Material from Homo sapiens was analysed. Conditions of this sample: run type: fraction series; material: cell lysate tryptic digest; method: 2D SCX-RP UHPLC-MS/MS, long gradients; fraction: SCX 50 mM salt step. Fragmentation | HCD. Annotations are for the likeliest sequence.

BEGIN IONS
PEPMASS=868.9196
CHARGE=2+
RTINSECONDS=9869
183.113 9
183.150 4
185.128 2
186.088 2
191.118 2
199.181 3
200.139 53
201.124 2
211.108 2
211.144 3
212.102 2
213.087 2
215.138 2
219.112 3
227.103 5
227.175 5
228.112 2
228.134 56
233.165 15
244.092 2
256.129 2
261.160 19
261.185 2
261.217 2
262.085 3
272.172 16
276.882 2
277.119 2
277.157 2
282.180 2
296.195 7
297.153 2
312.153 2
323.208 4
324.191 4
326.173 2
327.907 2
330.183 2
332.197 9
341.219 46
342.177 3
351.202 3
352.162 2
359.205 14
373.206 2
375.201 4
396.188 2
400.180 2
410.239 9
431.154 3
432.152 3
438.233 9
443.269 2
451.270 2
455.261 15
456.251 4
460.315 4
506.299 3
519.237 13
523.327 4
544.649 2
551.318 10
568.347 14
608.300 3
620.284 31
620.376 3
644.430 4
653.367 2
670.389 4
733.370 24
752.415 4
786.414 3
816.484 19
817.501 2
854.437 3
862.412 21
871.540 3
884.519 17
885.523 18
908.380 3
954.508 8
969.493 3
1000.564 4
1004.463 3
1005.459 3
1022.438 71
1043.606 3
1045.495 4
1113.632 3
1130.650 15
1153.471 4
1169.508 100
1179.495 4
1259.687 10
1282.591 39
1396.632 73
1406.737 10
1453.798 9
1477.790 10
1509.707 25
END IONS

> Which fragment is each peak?
199.181 (LL-CO internal), 200.139 (a2), 211.108 (b2-NH3), 215.138 (LT internal), 227.175 (LL internal), 228.134 (b2), 233.165 (LF-CO internal), 261.160 (LF internal), 262.085 (TC[Carbamidomethyl] internal), 272.172 (y2), 323.208 (b3-H2O), 324.191 (b3-NH3), 341.219 (b3), 342.177 (y3-NH3), 359.205 (y3), 375.201 (NLF internal), 438.233 (b4-NH3), 455.261 (b4), 519.237 (y4), 551.318 (b5-NH3), 568.347 (b5), 620.284 (y5), 733.370 (y6), 862.412 (y7), 1022.438 (y8), 1169.508 (y9), 1282.591 (y10), 1396.632 (y11), 1509.707 (y12)

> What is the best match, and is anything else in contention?
- NLLNLFC[Carbamidomethyl]ELTC[Carbamidomethyl]SPR, 90%

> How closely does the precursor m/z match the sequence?
The error is -8.0 ppm, given a calculated m/z of 868.9266.

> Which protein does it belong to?
NPC intracellular cholesterol transporter 1 (NPC1, O15118), residues 103 to 116.